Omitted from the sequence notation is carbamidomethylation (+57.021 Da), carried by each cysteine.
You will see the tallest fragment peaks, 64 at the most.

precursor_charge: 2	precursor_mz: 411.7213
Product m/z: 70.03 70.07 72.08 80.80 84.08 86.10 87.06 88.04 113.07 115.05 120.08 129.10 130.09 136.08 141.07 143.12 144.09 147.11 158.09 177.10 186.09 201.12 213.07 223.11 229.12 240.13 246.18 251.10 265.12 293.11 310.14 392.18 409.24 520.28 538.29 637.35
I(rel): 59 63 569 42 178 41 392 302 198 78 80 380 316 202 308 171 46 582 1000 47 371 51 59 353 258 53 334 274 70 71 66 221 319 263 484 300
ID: NAVEYVK
Chance of being right: 99%
Mods: none; Chemical formula: C37H59N9O12; Calculated monoisotopic mass: 821.4283 Da; Precursor mass error: -0.3 ppm; Matched intensity: 74%; Bond coverage: 5 of 6; Residues the ladder does not order: N1-A2
Peaks accounted for:
y1+ 147.11
y2+ 246.18
y3+ 409.24
y4+ 538.29
y5+ 637.35
b2+ 186.09
y1-H2O+ 129.10
y1-NH3+ 130.09
y4-H2O+ 520.28
a1+ 87.06
a2+ 158.09
internal VE-CO 201.12
internal VE 229.12
internal EY-CO 265.12
internal EY 293.11
internal VEY 392.18
V immonium 72.08
K-NH3 immonium 84.08
Y immonium 136.08

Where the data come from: The specimen is from Microbacterium sp. The sample: strain: Viu2A. The enzyme used for digestion was trypsin. MS instrument: Q Exactive HF.